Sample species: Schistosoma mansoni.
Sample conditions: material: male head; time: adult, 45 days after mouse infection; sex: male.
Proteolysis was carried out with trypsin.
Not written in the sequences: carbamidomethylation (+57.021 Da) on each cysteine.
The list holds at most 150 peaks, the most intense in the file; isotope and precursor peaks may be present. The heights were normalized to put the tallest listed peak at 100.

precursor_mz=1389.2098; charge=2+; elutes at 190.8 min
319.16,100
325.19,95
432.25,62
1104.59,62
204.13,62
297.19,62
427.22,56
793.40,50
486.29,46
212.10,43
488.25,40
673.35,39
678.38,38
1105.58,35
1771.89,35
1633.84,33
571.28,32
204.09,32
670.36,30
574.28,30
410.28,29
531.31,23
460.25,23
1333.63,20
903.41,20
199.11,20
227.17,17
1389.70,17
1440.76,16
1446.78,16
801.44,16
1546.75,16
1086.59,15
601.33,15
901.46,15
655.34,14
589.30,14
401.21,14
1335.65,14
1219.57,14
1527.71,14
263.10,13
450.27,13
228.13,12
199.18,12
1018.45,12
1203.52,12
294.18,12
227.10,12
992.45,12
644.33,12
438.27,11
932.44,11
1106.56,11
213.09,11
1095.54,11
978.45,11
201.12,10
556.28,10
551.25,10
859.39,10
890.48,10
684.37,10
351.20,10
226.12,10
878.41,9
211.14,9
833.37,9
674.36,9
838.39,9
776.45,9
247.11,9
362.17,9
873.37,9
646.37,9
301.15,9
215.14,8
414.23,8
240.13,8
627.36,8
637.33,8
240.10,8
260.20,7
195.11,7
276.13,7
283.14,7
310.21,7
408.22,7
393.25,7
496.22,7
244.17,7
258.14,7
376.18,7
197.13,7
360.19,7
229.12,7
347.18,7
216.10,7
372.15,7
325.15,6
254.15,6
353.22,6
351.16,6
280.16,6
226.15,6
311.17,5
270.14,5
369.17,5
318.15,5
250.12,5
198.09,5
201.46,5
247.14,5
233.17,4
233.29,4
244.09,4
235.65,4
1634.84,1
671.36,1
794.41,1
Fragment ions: 204.13 = y2 +GK, 319.16 = y3 +N(deam), 432.25 = y4 +I, 531.31 = y5 +V, 678.38 = y6 +F, 793.40 = y7 +D, 1104.59 = y10 +PTI, 211.14 = b2 +LP, 325.19 = b4 +GG, 438.27 = b5 +I, 601.33 = b6 +Y, 801.44 = b8 +TV, 1219.57 = b12, 301.15 = y3-H2O, 414.23 = y4-H2O, 1086.59 = y10-H2O, 684.37 = b7-H2O, 297.19 = a4, 410.28 = a5, 212.10 = internal PGG, 228.13 = internal GGI, 362.17 = internal DFV, 376.18 = internal IDF, 427.22 = internal PTID, 488.25 = internal PGGIY, 574.28 = internal PTIDF, 589.30 = internal PGGIYT, 794.41 = y7 13C
Likeliest peptide: LPGGIYTVSCGNINNLPTIDFVIN(deam)GK
Confidence in the match: moderate, 80%
Competing matches: anything else - very low, 20%
Neutral mass: 2776.405 Da